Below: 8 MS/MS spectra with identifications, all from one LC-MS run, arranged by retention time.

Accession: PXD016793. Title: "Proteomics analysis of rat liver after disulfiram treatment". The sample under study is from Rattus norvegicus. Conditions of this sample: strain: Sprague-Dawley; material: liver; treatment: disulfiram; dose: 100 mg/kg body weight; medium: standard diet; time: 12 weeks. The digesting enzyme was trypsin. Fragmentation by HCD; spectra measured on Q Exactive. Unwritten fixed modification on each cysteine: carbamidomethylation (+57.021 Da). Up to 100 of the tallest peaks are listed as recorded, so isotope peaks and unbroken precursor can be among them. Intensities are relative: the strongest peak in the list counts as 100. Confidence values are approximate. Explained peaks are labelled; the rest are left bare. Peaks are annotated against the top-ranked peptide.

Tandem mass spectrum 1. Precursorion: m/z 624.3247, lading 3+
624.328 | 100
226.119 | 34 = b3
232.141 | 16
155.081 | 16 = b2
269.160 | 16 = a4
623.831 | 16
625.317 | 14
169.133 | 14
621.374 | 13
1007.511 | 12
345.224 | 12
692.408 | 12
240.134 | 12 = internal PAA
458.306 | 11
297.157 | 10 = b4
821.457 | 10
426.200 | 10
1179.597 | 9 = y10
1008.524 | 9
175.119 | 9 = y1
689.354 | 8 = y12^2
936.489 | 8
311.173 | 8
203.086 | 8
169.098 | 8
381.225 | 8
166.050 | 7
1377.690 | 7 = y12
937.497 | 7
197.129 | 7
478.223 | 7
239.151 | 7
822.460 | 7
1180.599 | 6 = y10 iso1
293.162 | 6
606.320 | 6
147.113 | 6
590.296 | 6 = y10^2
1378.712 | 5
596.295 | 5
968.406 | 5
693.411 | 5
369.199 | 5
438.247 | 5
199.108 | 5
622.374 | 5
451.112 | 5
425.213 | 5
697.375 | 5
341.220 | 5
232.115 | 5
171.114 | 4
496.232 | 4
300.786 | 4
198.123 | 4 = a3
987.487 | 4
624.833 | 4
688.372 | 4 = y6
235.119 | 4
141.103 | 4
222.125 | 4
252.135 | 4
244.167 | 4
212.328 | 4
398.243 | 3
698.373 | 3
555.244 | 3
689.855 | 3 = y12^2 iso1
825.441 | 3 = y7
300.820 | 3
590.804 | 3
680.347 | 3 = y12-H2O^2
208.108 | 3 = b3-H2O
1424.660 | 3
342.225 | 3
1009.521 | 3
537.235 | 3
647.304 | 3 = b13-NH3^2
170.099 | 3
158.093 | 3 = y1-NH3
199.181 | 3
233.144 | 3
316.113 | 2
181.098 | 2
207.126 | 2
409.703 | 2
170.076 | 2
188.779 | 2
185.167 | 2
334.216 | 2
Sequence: GPAAPVPTPEQHQAVNTR with an M+1 precursor
Match probability: 90%

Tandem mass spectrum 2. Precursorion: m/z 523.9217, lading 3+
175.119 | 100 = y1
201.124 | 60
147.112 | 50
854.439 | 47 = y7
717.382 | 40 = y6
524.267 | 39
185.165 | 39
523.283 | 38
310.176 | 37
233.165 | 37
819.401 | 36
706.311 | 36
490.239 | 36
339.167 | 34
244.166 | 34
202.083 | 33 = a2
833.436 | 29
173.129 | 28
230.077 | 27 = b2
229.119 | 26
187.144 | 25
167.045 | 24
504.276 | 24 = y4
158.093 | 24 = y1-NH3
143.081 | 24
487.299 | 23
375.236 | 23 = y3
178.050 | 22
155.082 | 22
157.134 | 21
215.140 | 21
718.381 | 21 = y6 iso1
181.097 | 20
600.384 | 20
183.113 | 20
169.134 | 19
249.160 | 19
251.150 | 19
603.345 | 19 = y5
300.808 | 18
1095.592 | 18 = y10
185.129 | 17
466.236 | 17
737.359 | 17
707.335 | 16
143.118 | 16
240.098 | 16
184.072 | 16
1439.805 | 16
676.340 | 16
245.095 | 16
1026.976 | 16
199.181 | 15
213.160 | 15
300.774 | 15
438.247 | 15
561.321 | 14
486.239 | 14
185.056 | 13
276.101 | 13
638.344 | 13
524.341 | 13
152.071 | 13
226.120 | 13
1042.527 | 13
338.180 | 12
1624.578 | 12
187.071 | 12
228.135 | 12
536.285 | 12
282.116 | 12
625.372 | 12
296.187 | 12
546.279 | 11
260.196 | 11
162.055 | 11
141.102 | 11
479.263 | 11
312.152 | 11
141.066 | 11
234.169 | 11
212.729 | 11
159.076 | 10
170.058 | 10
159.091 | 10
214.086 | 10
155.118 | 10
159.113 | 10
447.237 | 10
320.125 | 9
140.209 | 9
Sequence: NDPM[Oxidation]GAIHNVESLR with an M+1 precursor
Match probability: 90%
Lower-ranked matches: NDP[Oxidation]MGAIHNVESLR with an M+1 precursor 5%

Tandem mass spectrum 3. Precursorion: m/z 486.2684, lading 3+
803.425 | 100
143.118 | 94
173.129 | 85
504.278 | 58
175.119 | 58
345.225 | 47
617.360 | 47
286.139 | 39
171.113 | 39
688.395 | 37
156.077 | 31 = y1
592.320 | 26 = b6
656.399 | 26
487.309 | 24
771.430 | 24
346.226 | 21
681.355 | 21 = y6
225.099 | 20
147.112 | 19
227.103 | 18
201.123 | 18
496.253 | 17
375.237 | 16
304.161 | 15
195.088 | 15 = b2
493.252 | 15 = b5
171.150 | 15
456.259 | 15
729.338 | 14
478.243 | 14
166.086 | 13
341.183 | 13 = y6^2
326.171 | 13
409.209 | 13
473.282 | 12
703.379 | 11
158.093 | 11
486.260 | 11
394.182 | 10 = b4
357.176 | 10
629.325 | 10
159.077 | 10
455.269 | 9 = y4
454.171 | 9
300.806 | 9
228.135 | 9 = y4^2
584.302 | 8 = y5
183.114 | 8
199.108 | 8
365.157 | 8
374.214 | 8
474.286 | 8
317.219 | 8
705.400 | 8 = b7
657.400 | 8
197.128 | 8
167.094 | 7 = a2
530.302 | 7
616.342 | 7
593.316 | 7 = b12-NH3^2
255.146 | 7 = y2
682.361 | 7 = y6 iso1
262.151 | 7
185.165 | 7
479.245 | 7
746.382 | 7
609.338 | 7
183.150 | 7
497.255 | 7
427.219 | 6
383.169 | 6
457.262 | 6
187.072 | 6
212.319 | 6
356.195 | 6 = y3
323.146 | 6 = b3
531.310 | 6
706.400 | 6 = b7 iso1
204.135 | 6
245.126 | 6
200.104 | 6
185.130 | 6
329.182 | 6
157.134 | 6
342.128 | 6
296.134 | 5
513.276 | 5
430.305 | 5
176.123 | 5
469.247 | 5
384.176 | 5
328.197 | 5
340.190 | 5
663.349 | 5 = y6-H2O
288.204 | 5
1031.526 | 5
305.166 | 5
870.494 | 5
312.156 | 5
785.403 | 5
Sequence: GHQAVVLAPEVTVH
Match probability: 90%

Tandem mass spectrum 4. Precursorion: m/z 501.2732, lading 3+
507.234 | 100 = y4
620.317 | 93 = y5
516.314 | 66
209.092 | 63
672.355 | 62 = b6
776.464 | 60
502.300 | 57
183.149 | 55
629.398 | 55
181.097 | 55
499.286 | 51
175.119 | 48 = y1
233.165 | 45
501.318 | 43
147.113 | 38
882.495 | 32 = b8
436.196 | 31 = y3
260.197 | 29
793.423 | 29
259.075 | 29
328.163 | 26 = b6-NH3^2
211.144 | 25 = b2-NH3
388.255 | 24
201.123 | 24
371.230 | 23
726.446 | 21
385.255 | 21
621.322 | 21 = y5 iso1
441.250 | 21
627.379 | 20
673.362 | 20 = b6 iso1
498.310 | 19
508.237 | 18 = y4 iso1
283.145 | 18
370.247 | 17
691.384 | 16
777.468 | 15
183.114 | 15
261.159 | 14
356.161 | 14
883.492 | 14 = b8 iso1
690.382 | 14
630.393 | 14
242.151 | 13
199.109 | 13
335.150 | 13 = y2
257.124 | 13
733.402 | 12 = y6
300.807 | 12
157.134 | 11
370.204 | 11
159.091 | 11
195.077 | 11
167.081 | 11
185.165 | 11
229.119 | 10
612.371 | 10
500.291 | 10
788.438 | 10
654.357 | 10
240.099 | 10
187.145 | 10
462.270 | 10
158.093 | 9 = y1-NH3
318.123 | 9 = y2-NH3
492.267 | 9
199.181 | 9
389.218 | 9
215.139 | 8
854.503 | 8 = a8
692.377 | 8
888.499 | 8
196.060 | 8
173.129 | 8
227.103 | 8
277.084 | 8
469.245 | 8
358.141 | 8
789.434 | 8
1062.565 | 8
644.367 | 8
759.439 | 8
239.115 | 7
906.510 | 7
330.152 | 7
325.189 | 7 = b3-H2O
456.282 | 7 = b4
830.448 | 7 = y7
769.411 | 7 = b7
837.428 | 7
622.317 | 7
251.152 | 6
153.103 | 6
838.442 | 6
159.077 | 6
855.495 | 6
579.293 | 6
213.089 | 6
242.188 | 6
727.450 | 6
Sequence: KVDLSQ[Deamidated]PLIATCR
Match probability: 98%

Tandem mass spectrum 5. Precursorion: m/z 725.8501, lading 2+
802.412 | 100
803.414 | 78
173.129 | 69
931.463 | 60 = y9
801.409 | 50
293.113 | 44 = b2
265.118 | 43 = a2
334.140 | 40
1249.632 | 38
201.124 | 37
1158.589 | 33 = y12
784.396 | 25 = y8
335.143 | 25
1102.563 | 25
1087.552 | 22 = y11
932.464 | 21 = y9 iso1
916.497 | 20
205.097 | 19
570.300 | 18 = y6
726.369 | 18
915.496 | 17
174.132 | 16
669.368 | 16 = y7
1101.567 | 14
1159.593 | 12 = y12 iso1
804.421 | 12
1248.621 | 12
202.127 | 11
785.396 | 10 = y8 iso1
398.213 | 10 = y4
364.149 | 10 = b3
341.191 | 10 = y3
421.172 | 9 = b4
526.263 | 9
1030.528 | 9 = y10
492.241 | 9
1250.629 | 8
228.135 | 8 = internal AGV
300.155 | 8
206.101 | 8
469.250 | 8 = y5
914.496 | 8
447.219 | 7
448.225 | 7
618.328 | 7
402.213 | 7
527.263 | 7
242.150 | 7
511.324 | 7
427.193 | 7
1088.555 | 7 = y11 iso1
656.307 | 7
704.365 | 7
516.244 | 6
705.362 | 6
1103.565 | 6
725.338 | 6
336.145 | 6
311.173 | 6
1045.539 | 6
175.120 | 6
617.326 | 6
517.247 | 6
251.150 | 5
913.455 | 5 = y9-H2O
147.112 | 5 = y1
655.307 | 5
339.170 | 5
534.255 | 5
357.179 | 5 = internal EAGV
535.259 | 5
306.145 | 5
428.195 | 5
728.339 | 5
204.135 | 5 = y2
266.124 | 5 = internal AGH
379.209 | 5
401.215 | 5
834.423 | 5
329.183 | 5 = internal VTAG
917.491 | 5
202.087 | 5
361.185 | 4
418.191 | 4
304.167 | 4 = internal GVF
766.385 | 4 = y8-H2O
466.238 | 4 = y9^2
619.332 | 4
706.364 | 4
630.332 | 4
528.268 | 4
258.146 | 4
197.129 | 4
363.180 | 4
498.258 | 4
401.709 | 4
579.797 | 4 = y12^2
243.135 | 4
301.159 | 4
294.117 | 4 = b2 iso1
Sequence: YEAGVFDVTAGHGK
Match probability: 99%

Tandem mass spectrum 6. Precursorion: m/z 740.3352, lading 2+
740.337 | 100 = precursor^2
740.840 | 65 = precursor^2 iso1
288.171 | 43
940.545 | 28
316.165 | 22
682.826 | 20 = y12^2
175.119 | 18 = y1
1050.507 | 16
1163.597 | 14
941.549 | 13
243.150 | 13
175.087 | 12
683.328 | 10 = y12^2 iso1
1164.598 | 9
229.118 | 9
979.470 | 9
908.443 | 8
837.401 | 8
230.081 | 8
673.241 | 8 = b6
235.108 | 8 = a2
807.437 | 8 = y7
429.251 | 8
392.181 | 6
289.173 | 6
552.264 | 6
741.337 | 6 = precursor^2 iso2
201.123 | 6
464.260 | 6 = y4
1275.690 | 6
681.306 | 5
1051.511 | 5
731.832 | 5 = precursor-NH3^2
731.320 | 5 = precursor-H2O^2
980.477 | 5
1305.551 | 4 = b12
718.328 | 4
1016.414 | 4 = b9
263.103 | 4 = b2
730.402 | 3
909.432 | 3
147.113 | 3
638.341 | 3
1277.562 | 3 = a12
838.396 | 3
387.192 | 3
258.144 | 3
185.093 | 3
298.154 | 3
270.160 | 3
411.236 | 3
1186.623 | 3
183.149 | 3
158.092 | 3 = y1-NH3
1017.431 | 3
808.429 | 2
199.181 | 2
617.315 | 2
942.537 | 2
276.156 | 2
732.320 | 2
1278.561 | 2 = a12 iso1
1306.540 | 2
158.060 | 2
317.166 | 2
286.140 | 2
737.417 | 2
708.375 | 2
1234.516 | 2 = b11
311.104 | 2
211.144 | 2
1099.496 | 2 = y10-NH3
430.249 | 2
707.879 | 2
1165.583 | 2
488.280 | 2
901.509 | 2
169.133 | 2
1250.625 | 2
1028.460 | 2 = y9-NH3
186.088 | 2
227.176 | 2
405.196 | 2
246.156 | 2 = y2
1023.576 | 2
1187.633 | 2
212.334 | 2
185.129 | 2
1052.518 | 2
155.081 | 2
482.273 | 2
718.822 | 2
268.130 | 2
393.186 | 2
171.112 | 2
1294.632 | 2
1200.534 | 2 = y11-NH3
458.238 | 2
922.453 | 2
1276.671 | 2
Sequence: DFTATDLTEFAAR with a sodium ion in place of a proton (+21.982 Da); the site is not settled
Match probability: 85%
Lower-ranked matches: another sequence or form 15%

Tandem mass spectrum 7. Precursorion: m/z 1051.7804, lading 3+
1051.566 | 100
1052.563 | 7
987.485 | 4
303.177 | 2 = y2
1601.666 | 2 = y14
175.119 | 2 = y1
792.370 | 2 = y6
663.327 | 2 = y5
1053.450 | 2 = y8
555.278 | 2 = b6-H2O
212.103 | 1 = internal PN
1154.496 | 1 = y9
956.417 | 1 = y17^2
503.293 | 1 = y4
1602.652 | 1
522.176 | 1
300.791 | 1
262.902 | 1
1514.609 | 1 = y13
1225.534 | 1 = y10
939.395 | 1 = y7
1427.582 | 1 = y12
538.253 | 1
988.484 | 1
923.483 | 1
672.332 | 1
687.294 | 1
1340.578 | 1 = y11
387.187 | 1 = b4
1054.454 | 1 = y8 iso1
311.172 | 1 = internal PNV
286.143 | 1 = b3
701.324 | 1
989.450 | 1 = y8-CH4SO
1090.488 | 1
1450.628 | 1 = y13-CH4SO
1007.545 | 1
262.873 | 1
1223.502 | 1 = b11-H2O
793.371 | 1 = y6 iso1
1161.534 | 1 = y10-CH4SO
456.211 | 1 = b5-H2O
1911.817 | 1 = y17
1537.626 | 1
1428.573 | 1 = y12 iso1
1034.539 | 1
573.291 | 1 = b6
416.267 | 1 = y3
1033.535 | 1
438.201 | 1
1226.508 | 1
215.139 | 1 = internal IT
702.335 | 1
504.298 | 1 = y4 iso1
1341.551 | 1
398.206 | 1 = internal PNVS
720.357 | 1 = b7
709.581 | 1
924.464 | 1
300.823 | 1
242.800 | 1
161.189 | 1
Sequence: GDITSVFCMTEPNVSSSDATNM[Oxidation]ECSIQR with an M+1 precursor
Match probability: 99%

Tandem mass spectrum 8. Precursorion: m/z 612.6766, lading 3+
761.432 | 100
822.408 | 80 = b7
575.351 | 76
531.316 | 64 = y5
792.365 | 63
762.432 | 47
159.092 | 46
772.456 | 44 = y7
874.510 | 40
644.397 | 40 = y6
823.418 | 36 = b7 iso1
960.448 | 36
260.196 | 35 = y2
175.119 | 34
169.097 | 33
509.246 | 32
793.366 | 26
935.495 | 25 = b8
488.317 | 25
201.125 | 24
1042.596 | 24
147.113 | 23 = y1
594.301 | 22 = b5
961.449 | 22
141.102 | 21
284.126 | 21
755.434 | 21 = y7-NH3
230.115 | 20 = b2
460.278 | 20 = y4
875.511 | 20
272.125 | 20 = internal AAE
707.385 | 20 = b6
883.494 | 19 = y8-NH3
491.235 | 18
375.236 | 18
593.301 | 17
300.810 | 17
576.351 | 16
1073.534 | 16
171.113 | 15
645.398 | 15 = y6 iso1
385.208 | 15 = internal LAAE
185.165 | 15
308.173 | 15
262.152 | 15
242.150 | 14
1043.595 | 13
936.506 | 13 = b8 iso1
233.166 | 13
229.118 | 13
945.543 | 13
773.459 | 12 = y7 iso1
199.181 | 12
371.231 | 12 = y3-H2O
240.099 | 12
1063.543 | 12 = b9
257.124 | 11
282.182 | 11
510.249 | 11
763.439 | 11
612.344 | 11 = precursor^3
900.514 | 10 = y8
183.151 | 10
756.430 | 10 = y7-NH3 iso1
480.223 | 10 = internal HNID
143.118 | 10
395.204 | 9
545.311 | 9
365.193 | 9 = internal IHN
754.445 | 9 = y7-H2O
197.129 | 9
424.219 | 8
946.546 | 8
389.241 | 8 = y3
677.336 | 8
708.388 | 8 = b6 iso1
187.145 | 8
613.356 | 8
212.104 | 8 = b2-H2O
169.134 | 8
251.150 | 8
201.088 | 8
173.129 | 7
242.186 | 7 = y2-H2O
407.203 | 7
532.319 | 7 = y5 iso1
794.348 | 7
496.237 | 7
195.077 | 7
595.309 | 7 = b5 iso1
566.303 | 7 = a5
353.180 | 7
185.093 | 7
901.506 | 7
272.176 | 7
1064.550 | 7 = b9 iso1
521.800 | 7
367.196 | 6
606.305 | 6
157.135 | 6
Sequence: TQIHNIDIQQLAAELK with an M+1 precursor
Match probability: 99%